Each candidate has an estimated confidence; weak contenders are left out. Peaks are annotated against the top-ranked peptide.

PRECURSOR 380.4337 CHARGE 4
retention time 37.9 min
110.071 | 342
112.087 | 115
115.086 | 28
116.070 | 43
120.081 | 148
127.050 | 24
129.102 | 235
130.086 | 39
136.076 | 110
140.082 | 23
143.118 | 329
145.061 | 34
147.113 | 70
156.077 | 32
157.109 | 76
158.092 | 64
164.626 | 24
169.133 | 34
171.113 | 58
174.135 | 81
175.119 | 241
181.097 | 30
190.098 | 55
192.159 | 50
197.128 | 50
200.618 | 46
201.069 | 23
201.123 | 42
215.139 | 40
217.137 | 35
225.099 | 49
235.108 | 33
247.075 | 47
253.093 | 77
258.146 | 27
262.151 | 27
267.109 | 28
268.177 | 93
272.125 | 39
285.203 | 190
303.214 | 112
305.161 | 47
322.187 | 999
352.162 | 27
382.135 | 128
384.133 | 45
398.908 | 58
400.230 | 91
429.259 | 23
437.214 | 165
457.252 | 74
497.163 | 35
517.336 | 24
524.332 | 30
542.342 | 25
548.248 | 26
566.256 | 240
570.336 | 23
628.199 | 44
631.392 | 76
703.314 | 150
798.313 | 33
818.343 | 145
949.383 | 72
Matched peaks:
immonium H: 110.071
immonium R-NH3: 112.087
immonium F: 120.081
int GL-CO: 143.118
y1-H2O: 157.109
y1-NH3: 158.092
int GL: 171.113
y1: 175.119
b3^2: 200.618
int DH-CO: 225.099
y5^3: 235.108
int MD: 247.075
int DH: 253.093
int HE: 267.109
b2-NH3: 268.177
b2: 285.203
y2-NH3: 305.161
y2: 322.187
y5^2: 352.162
int DHE: 382.135
int MDH: 384.133
b3: 400.230
a4: 429.259
y3: 437.214
b4: 457.252
int DHED: 497.163
a5: 542.342
y4-H2O: 548.248
y4: 566.256
b5: 570.336
y5: 703.314
y6: 818.343
y7: 949.383
Match: RKN[Deamidated]GLMDHEDFR
Probability: 99%
Elemental formula: C63H99N21O21S | Calculated monoisotopic mass: 1517.7045 Da | Mass error: +0.8 ppm | Cleavages seen: 10 of 11 | Protein match: Alpha-actinin-2 (ACTN2, P35609) | Position in protein: 768-779 | Taxon: Homo sapiens | Stretches of unproven order: R1-K2

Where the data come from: Source organism: Homo sapiens. Experimental condition: clinical group: histologically normal; time: adult; material: heart; extract: basic reversed-phase peptide fractionation; method: basic reversed-phase fractionation, LTQ Orbitrap Elite; fraction: 17. Digestion was done with trypsin. The fragments were produced by HCD.